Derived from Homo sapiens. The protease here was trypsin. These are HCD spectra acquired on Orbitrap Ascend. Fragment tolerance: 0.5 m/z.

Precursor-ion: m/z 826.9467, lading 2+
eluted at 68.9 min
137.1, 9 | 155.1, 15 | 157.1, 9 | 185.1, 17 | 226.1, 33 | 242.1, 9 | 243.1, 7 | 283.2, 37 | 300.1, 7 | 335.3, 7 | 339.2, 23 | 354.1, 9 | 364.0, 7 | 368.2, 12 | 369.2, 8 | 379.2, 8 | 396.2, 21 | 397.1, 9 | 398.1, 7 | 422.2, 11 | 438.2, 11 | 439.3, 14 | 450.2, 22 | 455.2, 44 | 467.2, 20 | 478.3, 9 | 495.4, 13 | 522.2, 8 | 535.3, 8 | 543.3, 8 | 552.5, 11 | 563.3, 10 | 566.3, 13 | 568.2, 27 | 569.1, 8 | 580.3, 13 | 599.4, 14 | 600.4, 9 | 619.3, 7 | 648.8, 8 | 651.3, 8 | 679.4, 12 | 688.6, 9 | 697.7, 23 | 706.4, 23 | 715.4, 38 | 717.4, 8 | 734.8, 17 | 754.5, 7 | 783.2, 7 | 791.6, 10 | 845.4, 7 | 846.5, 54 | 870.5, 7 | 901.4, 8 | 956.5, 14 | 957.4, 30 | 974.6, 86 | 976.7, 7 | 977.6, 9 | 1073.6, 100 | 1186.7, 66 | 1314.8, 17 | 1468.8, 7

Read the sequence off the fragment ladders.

For precursor m/z 826.9467 and charge 2+: neutral mass 1651.879 Da.

Beginning at water plus a proton (19.018), read the y ions from the C-terminus:
y? 155.1: +136.1 = a gap, not read here
y? 226.1: +71.0 = A
y? 283.2: +57.1 = G
y? 455.2: +172.0 = a mass that would fit A + T, or D + G
y? 568.2: +113.0 = L/I
y? 715.4: +147.2 = F
y? 846.5: +131.1 = M
y? 974.6: +128.1 = K/Q
y? 1073.6: +99.0 = V
y? 1186.7: +113.1 = L/I
y? 1314.8: +128.1 = K/Q
y? 1468.8: +154.0 = a mass that would fit G + P
Taking the last y ion from MH+ leaves 184.1 = a mass that would fit A + L/I, or P + S

b ladder (N-terminus first), start = proton (1.007):
b2 185.1: +184.1 = a mass that would fit A + L/I, or P + S
b3 242.1: +57.0 = G
b4 339.2: +97.1 = P
b5 467.2: +128.0 = K/Q
b6 580.3: +113.1 = L/I
b7 679.4: +99.1 = V

What the steps support is <184.1>GP(K/Q)LV(K/Q)MFL<172.0>GA<136.1>; they leave the rest open. Leu and Ile weigh the same, so both are written L.

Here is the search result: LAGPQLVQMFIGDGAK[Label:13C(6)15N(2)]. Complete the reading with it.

- LA: calculated 184.121, observed 184.1
- GD: calculated 172.048, observed 172.0
- K[Label:13C(6)15N(2)]: calculated 136.109, observed 136.1
The whole peptide comes to 1651.885 Da, against 1651.879 measured.

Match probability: 99%
Assignments:
- y10, 1073.6
- y9, 974.6
- y11, 1186.7
- y8, 846.5
- y5, 455.2
- y7, 715.4
- y3, 283.2
- y2, 226.1
- y9-17, 957.4
- y6, 568.2
- y13^2, 706.4
- b4, 339.2
- b5-17, 450.2
- b5, 467.2
- y12, 1314.8
- b2, 185.1
- y14^2, 734.8
- y1, 155.1
- y9-18, 956.5
- a5, 439.3
- b6, 580.3
- b7, 679.4
- y5-17, 438.2
- b6-17, 563.3
- y1-18, 137.1
- b3, 242.1
- a2, 157.1
- a7, 651.3
- y12-18^2, 648.8
- y6 13C, 569.1
- y14, 1468.8